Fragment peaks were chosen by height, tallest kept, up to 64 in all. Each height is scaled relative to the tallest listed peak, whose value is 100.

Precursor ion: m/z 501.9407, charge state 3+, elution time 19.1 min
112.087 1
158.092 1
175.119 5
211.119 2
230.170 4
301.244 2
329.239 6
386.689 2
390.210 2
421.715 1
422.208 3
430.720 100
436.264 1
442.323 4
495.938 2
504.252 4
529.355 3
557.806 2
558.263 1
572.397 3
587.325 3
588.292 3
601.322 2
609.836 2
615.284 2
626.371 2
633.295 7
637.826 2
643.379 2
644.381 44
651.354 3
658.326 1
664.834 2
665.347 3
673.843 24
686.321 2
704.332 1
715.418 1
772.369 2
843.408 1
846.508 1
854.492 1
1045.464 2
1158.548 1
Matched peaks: 175.119 -> y1 | 390.210 -> y3 | 504.252 -> y4 | 633.295 -> y5 | 430.720 -> y7++ | 588.292 -> y10++ | 329.239 -> b1 | 442.323 -> b2 | 529.355 -> b3 | 644.381 -> b4 | 715.418 -> b5 | 436.264 -> b6++ | 557.806 -> b8++ | 601.322 -> b9++ | 665.347 -> b10++ | 158.092 -> y1-NH3 | 615.284 -> y5-H2O | 772.369 -> y6-NH3 | 386.689 -> y6-NH3++ | 843.408 -> y7-NH3 | 421.715 -> y7-H2O++ | 422.208 -> y7-NH3++ | 1045.464 -> y9-NH3 | 1158.548 -> y10-NH3 | 626.371 -> b4-H2O | 854.492 -> b6-NH3 | 301.244 -> a1 | 495.938 -> parent-H2O+++ | 112.087 -> Imm-R-NH3 | 230.170 -> whole tag
Interpretation: (tmt)-VISDARENSQR
P(correct): 99%
PTMs: a TMT 6/10/11-plex tag on the N-terminus
Intensity explained: 81%
Precursor neutral mass: 1502.800 Da

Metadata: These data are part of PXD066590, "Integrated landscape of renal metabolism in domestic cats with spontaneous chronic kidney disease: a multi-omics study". Species sampled: Felis catus. Experimental condition: material: kidney medulla. Peptides were produced with trypsin as the protease. Instrument of acquisition: Orbitrap Fusion Lumos.